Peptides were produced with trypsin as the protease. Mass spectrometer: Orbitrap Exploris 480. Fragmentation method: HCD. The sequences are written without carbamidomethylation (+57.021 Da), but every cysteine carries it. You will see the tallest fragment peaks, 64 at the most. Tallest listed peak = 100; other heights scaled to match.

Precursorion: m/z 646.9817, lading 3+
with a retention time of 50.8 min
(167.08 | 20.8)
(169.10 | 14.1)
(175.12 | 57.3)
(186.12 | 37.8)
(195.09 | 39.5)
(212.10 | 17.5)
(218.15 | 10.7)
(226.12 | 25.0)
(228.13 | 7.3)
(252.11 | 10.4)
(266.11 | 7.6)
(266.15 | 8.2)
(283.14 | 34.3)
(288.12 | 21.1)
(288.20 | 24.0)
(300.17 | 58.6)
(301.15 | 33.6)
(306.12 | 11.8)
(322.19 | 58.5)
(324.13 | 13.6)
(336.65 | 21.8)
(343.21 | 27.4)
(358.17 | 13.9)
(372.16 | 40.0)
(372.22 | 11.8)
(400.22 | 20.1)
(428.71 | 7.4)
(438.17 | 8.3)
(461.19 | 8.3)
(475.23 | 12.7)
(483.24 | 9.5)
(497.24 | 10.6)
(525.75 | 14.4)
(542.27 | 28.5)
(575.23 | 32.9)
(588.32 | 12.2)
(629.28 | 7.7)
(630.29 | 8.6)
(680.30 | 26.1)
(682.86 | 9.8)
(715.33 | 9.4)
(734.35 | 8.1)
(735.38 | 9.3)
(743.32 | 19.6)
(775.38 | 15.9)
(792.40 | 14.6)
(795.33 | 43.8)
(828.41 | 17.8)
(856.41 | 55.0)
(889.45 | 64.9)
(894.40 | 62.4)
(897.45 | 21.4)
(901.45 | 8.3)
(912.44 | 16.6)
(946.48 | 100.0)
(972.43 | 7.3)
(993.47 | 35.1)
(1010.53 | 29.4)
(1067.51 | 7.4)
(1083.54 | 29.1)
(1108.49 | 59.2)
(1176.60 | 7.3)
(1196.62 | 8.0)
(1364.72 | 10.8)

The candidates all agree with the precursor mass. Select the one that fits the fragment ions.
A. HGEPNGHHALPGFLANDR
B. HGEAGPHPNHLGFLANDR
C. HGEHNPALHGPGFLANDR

Choice C, HGEHNPALHGPGFLANDR.

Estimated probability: 0.99
Explained peaks: 175.12 = y(1), 475.23 = y(4), 588.32 = y(5), 735.38 = y(6), 792.40 = y(7), 889.45 = y(8), 946.48 = y(9), 1083.54 = y(10), 542.27 = y(10)^2+, 1196.62 = y(11), 1364.72 = y(13), 682.86 = y(13)^2+, 901.45 = y(17)^2+, 195.09 = b(2), 324.13 = b(3), 461.19 = b(4), 575.23 = b(5), 288.12 = b(5)^2+, 336.65 = b(6)^2+, 743.32 = b(7), 372.16 = b(7)^2+, 856.41 = b(8), 428.71 = b(8)^2+, 993.47 = b(9), 497.24 = b(9)^2+, 525.75 = b(10)^2+, 775.38 = y(7)-NH3, 306.12 = b(3)-H2O, 715.33 = a(7), 828.41 = a(8), 169.10 = internal PA, 212.10 = internal NP, 252.11 = internal HN, 283.14 = internal NPA, 322.19 = internal ALH